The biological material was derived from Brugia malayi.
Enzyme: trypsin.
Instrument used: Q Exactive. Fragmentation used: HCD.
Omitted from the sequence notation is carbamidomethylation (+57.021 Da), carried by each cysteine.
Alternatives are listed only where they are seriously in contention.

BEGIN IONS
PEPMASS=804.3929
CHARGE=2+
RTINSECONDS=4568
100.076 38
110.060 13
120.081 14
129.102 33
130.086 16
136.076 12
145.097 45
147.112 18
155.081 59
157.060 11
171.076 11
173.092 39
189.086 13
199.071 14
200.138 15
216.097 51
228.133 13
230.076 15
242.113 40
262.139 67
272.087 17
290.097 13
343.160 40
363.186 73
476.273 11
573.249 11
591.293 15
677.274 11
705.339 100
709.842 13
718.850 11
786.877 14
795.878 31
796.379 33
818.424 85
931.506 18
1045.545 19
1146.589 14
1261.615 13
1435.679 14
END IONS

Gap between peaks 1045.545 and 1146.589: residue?
Taking the difference yields 101.044, in agreement with threonine (T), residue mass 101.048.

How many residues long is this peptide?
It has 15 residues.

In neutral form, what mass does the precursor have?
1606.771 Da, found by subtracting 1.00728 from the m/z and multiplying the difference by 2.

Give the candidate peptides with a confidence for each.
ATSSDTNLLNDLTDK
ID confidence: almost certain, 99%

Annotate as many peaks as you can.
705.339 [y6]; 818.424 [y7]; 363.186 [y3]; 262.139 [y2]; 155.081 [b2-18]; 216.097 [internal TN]; 145.097 [a2]; 343.160 [internal LND]; 242.113 [b3-18]; 173.092 [b2]; 796.379 [precursor-17^2 iso1]; 129.102 [y1-18]; 795.878 [precursor-17^2]; 1045.545 [y9]; 147.112 [y1]; 931.506 [y8]; 272.087 [internal SSD-18]; 130.086 [y1-17]; 200.138 [internal NL-28]; 591.293 [y5]; 230.076 [internal ND]; 1146.589 [y10]; 1435.679 [y13]; 189.086 [internal TS]; 290.097 [internal SSD]; 709.842 [y13-17^2]; 1261.615 [y11]; 228.133 [internal NL]; 677.274 [b7]; 171.076 [internal TS-18]; 476.273 [y4]

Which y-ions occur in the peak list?
y1, y2, y3, y4, y5, y6, y7, y8, y9, y10, y11 and y13.

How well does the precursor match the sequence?
Error in ppm: +1.6 (calculated m/z 804.3916).